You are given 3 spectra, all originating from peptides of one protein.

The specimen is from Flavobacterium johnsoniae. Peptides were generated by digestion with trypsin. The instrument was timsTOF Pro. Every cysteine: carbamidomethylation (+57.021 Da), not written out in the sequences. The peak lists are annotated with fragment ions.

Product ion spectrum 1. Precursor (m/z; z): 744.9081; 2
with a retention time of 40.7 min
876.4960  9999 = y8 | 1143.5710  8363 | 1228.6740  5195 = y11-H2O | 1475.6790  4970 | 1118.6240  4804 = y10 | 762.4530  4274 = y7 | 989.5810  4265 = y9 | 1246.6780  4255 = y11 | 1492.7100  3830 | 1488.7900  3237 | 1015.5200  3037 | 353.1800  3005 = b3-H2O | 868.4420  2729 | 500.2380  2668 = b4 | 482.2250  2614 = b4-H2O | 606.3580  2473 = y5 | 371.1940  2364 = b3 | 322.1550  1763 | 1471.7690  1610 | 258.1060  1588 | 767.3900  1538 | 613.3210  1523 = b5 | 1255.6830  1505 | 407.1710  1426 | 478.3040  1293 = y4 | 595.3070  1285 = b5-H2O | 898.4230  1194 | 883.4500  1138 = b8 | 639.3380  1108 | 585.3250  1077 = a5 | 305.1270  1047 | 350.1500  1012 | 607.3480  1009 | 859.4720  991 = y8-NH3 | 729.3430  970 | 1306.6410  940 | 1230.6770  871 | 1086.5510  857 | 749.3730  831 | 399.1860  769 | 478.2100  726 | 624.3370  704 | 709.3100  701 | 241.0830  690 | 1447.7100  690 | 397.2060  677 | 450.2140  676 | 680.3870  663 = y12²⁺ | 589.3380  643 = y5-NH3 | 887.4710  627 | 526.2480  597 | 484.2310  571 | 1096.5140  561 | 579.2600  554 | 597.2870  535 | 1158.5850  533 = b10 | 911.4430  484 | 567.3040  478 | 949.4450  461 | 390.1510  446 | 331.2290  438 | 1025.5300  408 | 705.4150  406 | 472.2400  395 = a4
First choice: ELQEINGVQFLAK (prob. 0.99)

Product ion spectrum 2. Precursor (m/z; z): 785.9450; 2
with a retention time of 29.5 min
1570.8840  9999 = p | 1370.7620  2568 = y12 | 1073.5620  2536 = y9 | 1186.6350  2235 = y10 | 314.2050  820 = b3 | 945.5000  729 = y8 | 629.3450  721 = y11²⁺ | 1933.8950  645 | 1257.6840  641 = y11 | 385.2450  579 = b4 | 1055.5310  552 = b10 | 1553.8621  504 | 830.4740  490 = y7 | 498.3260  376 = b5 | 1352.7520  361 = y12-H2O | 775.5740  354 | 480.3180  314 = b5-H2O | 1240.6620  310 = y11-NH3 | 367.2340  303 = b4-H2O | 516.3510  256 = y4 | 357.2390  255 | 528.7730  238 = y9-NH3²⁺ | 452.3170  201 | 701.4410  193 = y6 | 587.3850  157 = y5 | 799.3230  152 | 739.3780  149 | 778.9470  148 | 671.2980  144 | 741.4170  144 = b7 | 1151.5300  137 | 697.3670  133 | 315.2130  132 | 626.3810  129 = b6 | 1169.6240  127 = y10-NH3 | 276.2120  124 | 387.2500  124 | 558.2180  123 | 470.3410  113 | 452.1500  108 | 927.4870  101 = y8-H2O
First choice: SILALQDENAQLKK (prob. 0.99)

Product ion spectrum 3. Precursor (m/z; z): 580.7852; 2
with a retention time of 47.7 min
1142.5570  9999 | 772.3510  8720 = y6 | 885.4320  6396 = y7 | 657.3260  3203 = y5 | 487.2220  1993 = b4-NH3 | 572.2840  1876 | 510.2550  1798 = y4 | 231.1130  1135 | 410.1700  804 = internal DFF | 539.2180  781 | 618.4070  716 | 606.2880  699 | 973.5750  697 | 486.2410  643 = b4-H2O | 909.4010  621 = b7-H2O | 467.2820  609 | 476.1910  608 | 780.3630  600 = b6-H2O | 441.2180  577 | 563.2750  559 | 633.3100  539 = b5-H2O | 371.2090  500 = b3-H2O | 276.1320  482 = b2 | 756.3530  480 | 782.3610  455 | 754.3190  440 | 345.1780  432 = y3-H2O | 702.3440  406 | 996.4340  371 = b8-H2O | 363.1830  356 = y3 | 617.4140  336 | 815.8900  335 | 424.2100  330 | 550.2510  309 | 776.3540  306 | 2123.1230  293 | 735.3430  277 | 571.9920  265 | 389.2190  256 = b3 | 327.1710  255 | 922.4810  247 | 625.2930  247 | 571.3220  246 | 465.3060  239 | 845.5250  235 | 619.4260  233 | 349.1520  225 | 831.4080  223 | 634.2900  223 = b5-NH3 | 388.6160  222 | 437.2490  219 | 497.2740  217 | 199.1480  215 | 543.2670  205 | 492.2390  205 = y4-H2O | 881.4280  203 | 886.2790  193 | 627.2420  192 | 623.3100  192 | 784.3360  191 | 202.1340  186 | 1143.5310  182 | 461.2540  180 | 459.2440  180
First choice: QFLDFFESK (prob. 0.99)

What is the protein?
Alanine--tRNA ligase (alaS, A5FIP9).

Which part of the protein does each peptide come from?
QFLDFFESK (9-17), SILALQDENAQLKK (737-750), ELQEINGVQFLAK (770-782).

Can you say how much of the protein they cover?
Covered: 36 of 879 residues = 4%.